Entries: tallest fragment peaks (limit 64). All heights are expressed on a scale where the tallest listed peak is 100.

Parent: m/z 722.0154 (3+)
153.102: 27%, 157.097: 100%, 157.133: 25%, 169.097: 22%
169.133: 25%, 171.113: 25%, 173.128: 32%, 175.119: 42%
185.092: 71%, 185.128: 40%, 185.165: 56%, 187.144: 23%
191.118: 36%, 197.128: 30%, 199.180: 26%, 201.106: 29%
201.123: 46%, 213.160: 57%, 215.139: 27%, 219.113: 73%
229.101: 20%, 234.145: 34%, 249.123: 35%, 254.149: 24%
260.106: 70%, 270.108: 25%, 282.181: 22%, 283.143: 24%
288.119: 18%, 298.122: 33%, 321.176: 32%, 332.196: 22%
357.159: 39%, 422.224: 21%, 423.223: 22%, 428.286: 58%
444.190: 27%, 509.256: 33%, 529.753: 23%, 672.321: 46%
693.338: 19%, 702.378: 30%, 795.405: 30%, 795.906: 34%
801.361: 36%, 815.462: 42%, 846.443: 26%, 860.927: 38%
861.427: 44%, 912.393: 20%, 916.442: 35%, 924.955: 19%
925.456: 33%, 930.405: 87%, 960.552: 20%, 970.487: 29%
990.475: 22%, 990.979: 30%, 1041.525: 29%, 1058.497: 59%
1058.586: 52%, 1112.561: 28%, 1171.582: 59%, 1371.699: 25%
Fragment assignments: 234.145 (y2); 321.176 (y3); 422.224 (y4); 509.256 (y5); 672.321 (y6); 801.361 (y7); 930.405 (y8); 1058.497 (y9); 529.753 (y9++); 1171.582 (y10); 1371.699 (y12); 795.405 (y14++); 860.927 (y15++); 924.955 (y16++); 990.475 (y17++); 185.092 (b2); 444.190 (b4); 912.393 (y8-H2O); 916.442 (y16-NH3++); 298.122 (b3-H2O); 157.097 (a2); 357.159 (int PMQ); 795.906 (y14++ isotope); 861.427 (y15++ isotope); 925.456 (y16++ isotope); 990.979 (y17++ isotope)
Proposed peptide: SPMQMFASIIKEEYSTSSK (confidence 99%)
Monoisotopic mass: 2163.0228 Da
Error: +0.7 ppm
Matched intensity: 45%
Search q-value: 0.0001
Source protein: Hydrogenase, Fe-only (Cthe_0430, A3DCI9)
Location: 325-343
Organism: Acetivibrio thermocellus
Stretches of unproven order: S1-P2, F6-A7, S8-I9, S18-K19

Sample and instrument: Conditions of this sample: organism: SEM1b microbial consortium (Ruminiclostridium thermocellum, Coprothermobacter proteolyticus, Methanothermobacter thermautotrophicus and others); material: cells from culture; medium: spruce cellulose medium; time: 13 h. The peptides result from digestion with trypsin. Instrument used: Q Exactive. Fragmentation used: HCD.